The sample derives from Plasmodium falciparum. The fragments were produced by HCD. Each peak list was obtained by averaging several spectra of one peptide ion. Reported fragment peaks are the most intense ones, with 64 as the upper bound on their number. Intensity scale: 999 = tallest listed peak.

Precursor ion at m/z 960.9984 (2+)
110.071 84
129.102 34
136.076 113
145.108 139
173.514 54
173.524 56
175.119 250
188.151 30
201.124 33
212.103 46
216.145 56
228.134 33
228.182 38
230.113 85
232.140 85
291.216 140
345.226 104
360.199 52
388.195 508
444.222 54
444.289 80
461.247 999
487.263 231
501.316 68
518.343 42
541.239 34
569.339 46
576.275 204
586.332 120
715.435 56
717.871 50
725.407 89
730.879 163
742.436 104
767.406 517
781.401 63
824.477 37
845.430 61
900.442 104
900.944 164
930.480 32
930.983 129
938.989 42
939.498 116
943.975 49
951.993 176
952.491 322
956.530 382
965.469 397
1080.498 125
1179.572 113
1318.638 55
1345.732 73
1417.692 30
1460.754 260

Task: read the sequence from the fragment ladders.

Given a precursor m/z of 960.9984 and a charge of 2+, the neutral mass equals 1919.982 Da.

y series, read from the C-terminus, beginning at water plus a proton (19.018):
y1 175.119: +156.101 = R
y2 232.140: +57.021 = G
y3 360.199: +128.059 = Q
y4 461.247: +101.048 = T
y5 576.275: +115.028 = D
y ion 965.469: +389.194 = an open gap
y ion 1080.498: +115.029 = D
y ion 1179.572: +99.074 = V
Interval from the last y ion to the full peptide (MH+): 741.42 = an open gap

b ions in order from the N-terminus, measured from a proton (1.007):
b1 216.145: +215.138 = A with the terminal +144.10
b3 388.195: +172.050 = possibly D + G
b4 487.263: +99.068 = V
b5 586.332: +99.069 = V
b6 742.436: +156.104 = R
b8 956.530: +214.094 = possibly D + V
b ion 1345.732: +389.202 = an open gap
b ion 1460.754: +115.022 = D

That gives [+144.1021]-A(172.050 Da)VVRVD(389.202 Da)DTQGR; these steps do not settle the rest.

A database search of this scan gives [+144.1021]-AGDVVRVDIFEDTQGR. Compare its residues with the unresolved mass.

- GD: calculated 172.048, observed 172.050
- IFE: calculated 389.195, observed 389.202
Total: 1919.982 Da calculated, 1919.982 Da from the precursor.

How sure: 99%
Explained peaks:
y4+ 461.247
y13++ 767.406
b3+ 388.195
y8+ 965.469
b8+ 956.530
p-NH3++ 952.491
b12+ 1460.754
y1+ 175.119
b4+ 487.263
y5+ 576.275
p-H2O++ 951.993
b12++ 730.879
intact tag 145.108
y9+ 1080.498
b5+ 586.332
b8-NH3+ 939.498
y10+ 1179.572
b6+ 742.436
b6-NH3+ 725.407
int. TQ 230.113
y2+ 232.140
b11+ 1345.732
b13++ 781.401
b14++ 845.430
b1+ 216.145
y11-NH3+ 1318.638
y4-NH3+ 444.222
y3+ 360.199
y12++ 717.871
int. TQ-H2O 212.103
b7-NH3+ 824.477
a1+ 188.151